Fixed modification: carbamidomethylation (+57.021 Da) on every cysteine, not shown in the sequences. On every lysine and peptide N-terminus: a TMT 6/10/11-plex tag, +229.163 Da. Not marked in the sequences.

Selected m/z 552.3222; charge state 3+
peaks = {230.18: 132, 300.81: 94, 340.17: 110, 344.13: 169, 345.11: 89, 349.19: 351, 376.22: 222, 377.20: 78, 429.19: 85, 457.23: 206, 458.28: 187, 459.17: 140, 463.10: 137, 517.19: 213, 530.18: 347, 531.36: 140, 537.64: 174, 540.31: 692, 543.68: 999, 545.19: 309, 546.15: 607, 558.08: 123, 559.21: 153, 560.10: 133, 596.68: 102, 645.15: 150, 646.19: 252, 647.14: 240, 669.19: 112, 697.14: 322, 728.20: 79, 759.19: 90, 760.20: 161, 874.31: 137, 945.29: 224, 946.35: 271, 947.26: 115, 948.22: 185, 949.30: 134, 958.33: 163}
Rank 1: SVPGVTSTPHSK
Confidence in the match: 0.99
Modifications: only the fixed ones | Elemental formula: C67[13C]8H125N17[15N]2O22 | Monoisotopic mass: 1653.9456 Da | Error: -0.5 ppm | Intensity explained: 38% | Cleavages seen: 7 of 11 | Protein match: PALM2-AKAP2 fusion protein (Pakap, O54931) | Protein positions: 208-219 | Precursor neutral mass: 1653.945 Da
What each peak is: 300.81 is y(3)^2; 349.19 is y(4)^2; 376.22 is y(1); 377.20 is y(1) isotope; 429.19 is b(7)^2; 463.10 is y(2); 543.68 is y(8)^2; 546.15 is p-H2O^3; 596.68 is b(10)^2; 669.19 is b(5); 697.14 is y(4); 958.33 is b(8)

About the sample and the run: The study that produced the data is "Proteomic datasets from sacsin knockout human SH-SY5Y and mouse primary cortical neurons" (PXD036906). Species: Mus musculus. Digestion enzyme: trypsin. Note that fragmentation was by CID. Fragment m/z values are accurate only to about 0.5.